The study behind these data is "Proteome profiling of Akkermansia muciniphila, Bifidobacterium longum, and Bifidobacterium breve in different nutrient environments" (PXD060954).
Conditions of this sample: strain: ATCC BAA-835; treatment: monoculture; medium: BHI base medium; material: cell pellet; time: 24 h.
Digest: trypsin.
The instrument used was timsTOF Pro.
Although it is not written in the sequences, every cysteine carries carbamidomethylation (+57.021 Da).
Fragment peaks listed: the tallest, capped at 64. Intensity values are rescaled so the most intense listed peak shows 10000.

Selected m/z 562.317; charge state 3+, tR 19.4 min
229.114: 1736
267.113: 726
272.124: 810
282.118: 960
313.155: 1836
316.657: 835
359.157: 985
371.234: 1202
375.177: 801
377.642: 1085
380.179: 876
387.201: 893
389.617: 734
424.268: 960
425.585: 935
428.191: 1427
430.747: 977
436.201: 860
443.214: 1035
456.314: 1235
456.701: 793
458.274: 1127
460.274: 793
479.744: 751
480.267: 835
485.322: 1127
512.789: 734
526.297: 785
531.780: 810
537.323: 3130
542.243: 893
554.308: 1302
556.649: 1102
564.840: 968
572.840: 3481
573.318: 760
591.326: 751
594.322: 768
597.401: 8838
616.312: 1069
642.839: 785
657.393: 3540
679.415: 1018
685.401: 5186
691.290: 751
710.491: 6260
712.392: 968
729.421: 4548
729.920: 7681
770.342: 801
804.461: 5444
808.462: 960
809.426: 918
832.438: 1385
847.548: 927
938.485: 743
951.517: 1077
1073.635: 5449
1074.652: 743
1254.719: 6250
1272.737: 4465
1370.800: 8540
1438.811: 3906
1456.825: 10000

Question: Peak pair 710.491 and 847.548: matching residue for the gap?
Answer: Observed 137.057, residue mass 137.059, matched to histidine (H).

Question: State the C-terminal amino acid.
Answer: Arginine, R.

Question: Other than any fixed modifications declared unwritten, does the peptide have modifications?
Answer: No, nothing to report.

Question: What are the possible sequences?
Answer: DISPQAPEHLLLVPR
Confidence: 0.99
Other possibilities: -

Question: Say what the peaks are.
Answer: 229.114 b2; 371.234 y3; 424.268 y7++; 537.323 y9++; 556.649 precursor-NH3+++; 572.840 y10++; 597.401 y5; 685.401 y12++; 710.491 y6; 847.548 y7; 1073.635 y9; 1254.719 y11-H2O; 1272.737 y11; 1438.811 y13-H2O; 1456.825 y13
Likely co-fragmented peptide: NGFFSNPVLK/2 at m/z 561.80, with 456.314 y4; 657.393 y6; 804.461 y7; 951.517 y8